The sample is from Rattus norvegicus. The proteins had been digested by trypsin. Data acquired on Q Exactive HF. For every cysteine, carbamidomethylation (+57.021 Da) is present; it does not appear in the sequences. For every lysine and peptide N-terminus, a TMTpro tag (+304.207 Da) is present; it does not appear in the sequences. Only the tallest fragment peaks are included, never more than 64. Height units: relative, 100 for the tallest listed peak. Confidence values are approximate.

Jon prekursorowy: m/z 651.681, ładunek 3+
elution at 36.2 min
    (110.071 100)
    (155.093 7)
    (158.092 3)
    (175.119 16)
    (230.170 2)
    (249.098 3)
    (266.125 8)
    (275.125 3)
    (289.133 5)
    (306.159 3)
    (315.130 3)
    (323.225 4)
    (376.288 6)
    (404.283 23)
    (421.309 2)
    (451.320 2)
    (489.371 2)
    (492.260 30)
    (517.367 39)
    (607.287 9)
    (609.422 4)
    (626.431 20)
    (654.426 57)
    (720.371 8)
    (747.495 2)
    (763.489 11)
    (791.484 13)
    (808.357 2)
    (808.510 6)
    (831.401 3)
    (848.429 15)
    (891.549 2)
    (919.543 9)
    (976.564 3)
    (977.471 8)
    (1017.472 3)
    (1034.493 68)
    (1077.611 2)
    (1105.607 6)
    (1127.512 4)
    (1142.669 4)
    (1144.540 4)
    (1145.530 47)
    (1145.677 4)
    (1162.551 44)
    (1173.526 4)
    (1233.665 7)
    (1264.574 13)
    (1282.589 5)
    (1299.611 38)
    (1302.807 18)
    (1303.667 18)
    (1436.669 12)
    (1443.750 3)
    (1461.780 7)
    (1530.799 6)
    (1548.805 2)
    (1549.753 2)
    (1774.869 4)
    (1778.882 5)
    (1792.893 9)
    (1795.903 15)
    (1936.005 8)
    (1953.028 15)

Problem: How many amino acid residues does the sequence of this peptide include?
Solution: The peptide is 14 residues long.

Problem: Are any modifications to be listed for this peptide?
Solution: None.

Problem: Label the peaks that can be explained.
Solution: 110.071 is Imm-H; 158.092 is y1-NH3; 175.119 is y1; 266.125 is internal HQ; 275.125 is internal HH; 289.133 is y2-NH3; 306.159 is y2; 315.130 is internal QGE; 376.288 is a1; 404.283 is b1; 489.371 is a2; 492.260 is y4; 517.367 is b2; 607.287 is y5; 626.431 is a3; 654.426 is b3; 720.371 is y6; 763.489 is a4; 791.484 is b4; 831.401 is y7-NH3; 848.429 is y7; 891.549 is a5; 919.543 is b5; 976.564 is b6; 977.471 is y8; 1017.472 is y9-NH3; 1034.493 is y9; 1077.611 is a7; 1105.607 is b7; 1144.540 is y10-H2O; 1145.530 is y10-NH3; 1162.551 is y10; 1233.665 is b8; 1282.589 is y11-NH3; 1299.611 is y11; 1436.669 is y12; 1461.780 is b10; 1530.799 is b11-H2O; 1548.805 is b11; 1549.753 is y13; 1953.028 is parent

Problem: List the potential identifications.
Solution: VLHHQGEQLDSVMR [0.99]

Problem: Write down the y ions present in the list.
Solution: y1, y2, y4, y5, y6, y7, y8, y9, y10, y11, y12 and y13.

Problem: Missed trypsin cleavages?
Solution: Zero.

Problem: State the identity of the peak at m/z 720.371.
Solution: Assignment for m/z 720.371: y6, i.e. the last 6 residues (LDSVMR), charge 1+.